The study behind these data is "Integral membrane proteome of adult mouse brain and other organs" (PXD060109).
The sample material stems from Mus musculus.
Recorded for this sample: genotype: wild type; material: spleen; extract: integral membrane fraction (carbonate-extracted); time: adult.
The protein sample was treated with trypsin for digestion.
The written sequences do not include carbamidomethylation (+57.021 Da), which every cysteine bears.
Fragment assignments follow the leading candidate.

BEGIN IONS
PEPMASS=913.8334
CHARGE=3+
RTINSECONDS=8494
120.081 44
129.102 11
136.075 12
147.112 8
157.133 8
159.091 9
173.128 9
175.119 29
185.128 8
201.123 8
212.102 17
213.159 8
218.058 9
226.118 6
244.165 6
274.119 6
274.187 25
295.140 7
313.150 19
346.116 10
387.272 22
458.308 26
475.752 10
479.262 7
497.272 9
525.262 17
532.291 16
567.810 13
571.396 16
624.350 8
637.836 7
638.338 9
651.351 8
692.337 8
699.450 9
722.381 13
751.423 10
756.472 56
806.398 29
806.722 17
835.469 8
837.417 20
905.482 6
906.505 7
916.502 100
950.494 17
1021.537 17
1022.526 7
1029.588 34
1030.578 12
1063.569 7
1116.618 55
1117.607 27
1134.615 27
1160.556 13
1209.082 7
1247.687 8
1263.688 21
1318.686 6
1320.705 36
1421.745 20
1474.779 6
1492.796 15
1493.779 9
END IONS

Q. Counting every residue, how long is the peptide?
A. It contains 26 residues.

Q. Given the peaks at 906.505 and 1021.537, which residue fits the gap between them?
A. Between the peaks lies a gap of 115.032, matching aspartate (D), for which the residue mass is 115.027.

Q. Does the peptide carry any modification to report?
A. Negative.

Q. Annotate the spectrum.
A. imm F (120.081); a(2) (157.133); internal-SI-CO (173.128); y(1) (175.119); b(2) (185.128); internal-SI (201.123); internal-PN (212.102); internal-IV (213.159); internal-CG (218.058); internal-PQ (226.118); y(2) (274.187); internal-PNT-H2O (295.140); internal-PNT (313.150); internal-CGQ (346.116); y(3) (387.272); y(4) (458.308); b(5)-H2O (479.262); b(5) (497.272); y(5) (571.396); internal-PNTPQL (651.351); y(6) (699.450); b(7) (722.381); y(7) (756.472); b(8) (835.469); b(9) (906.505); y(8) (916.502); b(10) (1021.537); y(9) (1029.588); y(10) (1116.618); b(11) (1134.615); y(11) (1263.688); y(12) (1320.705); y(13) (1421.745); y(14)-H2O (1474.779); y(14) (1492.796)

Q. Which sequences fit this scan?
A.
  IAPNTPQLADLIATGFSICGQIAIVR	99%

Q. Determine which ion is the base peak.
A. The peak at m/z 916.502 is the ion y(8), which here means the last 8 residues (CGQIAIVR), charge 1+.

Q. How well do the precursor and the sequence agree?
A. A theoretical m/z of 913.8336 puts the error at -0.2 ppm.

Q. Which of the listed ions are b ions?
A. b2, b5, b7, b8, b9, b10 and b11.